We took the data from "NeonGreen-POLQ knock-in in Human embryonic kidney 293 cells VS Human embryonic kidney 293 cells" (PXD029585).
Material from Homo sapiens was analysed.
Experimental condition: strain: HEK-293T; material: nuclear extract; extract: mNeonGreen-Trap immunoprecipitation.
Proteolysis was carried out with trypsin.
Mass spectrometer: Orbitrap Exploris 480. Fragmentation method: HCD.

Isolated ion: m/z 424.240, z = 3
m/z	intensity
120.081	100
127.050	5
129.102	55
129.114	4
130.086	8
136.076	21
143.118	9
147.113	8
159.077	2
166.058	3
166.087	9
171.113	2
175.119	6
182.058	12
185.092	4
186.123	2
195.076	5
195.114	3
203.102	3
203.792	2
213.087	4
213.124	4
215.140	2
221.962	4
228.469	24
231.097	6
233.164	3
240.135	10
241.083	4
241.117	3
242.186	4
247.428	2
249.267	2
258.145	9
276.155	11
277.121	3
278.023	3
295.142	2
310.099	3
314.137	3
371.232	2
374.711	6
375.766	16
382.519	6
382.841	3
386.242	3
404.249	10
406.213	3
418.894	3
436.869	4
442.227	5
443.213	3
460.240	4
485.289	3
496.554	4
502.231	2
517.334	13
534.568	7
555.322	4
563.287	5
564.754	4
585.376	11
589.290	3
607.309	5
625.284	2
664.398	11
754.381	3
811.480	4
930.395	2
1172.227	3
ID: KETTFFLKEK
ID confidence: firm
PTMs: none
Chemical formula: C60H95N13O17
Share of listed intensity explained: 57%
Backbone bonds with an ion: 7 of 9
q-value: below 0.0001
From protein: ATPase family AAA domain-containing protein 5 (ATAD5, Q96QE3)
Position in protein: 503-512
Precursor neutral mass: 1269.698 Da
Identified fragments:
120.081	imm. F
129.102	y(1)-H2O
517.334	y(4)
664.398	y(5)
276.155	y(2)
404.249	y(3)
240.135	b(2)-H2O
258.145	b(2)
130.086	y(1)-NH3
147.113	y(1)
231.097	int ET
607.309	b(5)
563.287	y(9)-NH3^2
442.227	b(4)-H2O
460.240	b(4)
811.480	y(6)
185.092	int TT-H2O
242.186	int LK
213.087	int ET-H2O
203.102	int TT
241.117	b(2)-NH3
443.213	b(4)-NH3
386.242	y(3)-H2O
754.381	b(6)
589.290	b(5)-H2O
295.142	int FF
371.232	int LKE